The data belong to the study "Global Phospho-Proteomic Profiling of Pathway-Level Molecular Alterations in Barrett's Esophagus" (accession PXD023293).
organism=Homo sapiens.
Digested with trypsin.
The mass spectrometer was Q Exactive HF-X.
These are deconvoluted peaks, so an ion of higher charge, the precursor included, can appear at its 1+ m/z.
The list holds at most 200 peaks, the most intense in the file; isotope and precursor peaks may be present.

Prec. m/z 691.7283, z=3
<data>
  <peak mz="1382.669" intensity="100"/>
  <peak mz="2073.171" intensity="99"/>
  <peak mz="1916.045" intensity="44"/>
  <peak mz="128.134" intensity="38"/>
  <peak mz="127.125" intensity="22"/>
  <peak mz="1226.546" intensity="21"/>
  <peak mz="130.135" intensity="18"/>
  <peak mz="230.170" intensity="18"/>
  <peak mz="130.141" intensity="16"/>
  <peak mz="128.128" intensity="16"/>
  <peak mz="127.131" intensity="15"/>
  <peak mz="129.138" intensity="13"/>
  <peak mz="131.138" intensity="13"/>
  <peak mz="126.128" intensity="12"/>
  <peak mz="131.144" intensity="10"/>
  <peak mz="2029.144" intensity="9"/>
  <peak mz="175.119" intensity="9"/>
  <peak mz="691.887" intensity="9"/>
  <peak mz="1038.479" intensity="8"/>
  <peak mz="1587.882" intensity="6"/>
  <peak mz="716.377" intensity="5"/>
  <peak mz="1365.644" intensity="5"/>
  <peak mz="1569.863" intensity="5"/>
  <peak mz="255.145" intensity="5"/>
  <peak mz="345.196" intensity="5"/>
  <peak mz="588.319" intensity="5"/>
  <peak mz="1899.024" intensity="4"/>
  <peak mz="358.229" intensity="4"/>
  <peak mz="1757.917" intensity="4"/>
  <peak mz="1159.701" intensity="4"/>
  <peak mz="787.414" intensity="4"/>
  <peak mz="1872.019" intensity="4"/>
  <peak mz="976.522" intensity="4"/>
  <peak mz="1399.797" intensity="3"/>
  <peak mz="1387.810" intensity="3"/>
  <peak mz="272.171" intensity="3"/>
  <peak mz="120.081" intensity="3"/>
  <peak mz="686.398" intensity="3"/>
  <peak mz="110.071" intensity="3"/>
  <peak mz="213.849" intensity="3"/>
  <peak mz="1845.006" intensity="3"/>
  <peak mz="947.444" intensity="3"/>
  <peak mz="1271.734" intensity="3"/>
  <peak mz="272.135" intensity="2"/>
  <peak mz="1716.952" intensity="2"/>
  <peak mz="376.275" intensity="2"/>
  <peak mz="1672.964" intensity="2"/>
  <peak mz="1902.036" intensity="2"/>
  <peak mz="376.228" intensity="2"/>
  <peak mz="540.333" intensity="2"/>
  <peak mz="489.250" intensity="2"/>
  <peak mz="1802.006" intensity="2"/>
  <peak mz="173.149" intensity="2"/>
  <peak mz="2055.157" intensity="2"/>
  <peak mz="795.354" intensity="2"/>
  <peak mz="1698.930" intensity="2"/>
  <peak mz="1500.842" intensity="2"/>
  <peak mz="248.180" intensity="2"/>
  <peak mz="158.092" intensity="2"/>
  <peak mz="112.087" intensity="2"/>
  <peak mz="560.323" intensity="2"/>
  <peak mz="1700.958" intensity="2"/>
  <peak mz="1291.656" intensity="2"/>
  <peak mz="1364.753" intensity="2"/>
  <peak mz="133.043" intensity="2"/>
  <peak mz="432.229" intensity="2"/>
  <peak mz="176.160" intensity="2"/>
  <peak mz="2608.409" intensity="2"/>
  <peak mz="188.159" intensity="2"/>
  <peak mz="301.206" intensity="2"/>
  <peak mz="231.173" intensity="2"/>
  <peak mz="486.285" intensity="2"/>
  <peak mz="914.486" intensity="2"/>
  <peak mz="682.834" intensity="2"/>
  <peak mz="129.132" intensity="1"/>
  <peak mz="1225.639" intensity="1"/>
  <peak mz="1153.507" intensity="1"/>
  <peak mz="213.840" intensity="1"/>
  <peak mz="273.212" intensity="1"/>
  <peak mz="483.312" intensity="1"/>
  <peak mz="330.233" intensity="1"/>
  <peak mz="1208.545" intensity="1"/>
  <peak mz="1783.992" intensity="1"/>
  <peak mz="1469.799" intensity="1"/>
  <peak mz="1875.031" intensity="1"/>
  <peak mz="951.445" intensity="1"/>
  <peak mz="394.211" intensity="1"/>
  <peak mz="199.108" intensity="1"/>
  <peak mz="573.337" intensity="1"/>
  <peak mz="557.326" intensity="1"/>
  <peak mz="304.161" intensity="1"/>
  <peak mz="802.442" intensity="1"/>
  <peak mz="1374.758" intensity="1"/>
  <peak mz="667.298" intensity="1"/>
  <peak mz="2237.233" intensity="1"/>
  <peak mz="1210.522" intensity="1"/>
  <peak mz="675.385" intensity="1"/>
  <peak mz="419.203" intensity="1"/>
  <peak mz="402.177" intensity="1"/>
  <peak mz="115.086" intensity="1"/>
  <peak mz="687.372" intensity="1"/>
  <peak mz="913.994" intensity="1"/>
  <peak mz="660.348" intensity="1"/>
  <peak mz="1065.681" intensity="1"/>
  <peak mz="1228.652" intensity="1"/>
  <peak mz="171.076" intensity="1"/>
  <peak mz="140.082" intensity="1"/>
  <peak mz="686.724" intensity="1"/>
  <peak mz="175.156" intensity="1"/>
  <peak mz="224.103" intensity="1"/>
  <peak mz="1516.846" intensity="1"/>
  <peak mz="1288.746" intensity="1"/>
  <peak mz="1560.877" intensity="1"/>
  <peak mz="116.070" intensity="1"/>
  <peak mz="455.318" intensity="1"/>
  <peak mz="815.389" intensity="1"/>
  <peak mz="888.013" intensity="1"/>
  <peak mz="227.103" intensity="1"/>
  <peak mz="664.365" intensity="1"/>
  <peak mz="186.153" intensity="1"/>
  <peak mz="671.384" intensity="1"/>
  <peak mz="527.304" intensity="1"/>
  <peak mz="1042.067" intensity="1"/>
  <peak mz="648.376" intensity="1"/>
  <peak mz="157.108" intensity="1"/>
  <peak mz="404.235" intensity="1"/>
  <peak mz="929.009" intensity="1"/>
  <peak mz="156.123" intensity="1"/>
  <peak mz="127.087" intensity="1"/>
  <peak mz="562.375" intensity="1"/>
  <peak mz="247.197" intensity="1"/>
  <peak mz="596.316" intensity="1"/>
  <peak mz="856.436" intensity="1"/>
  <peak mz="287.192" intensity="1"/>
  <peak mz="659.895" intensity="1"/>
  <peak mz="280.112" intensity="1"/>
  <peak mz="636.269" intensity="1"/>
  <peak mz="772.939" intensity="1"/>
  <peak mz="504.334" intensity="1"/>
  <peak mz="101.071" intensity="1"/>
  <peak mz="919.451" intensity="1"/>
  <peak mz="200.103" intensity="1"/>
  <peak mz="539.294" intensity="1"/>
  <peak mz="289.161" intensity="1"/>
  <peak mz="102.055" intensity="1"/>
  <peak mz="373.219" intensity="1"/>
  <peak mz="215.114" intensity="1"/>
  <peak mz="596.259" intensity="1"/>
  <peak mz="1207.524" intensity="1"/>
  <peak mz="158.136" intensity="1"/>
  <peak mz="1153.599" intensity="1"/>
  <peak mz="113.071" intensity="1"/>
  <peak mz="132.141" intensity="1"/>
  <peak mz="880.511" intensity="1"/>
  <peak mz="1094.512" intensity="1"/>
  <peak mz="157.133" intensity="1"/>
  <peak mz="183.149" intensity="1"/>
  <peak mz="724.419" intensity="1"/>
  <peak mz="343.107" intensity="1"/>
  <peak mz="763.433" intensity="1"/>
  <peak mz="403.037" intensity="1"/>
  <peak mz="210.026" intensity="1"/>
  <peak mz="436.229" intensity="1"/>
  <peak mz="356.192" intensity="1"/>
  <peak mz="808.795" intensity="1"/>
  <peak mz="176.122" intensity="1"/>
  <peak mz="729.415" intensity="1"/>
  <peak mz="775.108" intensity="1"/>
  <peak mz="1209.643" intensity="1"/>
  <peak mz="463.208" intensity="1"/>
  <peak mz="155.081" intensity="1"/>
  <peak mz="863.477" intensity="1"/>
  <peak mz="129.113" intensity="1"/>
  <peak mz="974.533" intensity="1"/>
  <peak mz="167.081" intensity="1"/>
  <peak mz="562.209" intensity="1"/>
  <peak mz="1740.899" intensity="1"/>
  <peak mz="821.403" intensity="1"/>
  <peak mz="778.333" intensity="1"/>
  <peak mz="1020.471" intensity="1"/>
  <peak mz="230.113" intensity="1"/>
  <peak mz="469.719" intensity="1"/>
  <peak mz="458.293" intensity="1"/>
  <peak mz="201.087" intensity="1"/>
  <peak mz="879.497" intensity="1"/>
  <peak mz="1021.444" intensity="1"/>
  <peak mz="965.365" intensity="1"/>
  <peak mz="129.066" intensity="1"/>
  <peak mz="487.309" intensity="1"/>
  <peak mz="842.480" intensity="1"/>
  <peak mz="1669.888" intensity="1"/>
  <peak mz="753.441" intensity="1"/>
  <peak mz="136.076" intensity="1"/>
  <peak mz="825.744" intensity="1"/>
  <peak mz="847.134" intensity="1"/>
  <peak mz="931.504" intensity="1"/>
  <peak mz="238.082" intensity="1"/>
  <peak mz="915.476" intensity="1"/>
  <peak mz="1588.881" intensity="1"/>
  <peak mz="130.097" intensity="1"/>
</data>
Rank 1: [+229.1629]-QQAEVEK[+229.1629]QTSLTPR - 0.90
Molecular formula: C83[13C]8H155N23[15N]2O29 | Precursor error: -0.0 ppm | Explained intensity: 51% | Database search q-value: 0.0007 | From protein: ATP-dependent clpX-like chaperone, mitochondrial (CLPX, O76031) | Protein positions: 211-224
Fragment annotation: 175.119 y(1), 272.171 y(2), 373.219 y(3), 573.337 y(5), 802.442 y(7), 1159.701 y(8), 1288.746 y(9), 1387.810 y(10), 1516.846 y(11), 358.229 b(1), 486.285 b(2), 557.326 b(3), 914.486 b(6), 1271.734 b(7), 1399.797 b(8), 1500.842 b(9), 1587.882 b(10), 1700.958 b(11), 1802.006 b(12), 157.108 y(1)-H2O, 158.092 y(1)-NH3, 255.145 y(2)-NH3, 356.192 y(3)-NH3, 1698.930 y(13)-NH3, 1569.863 b(10)-H2O, 1783.992 b(12)-H2O, 330.233 a(1), 458.293 a(2), 1672.964 a(11), 2073.171 p, 101.071 immonium Q, 102.055 immonium E, 112.087 immonium R-NH3, 129.113 immonium R, 230.170 cleaved tag, 126.128 reporter, 127.125 reporter, 127.131 reporter, 128.128 reporter, 128.134 reporter, 129.132 reporter, 129.138 reporter, 130.135 reporter, 130.141 reporter, 131.138 reporter, 131.144 reporter, 132.141 reporter isotope, 176.122 y(1) isotope, 231.173 cleaved tag isotope, 1588.881 b(10) isotope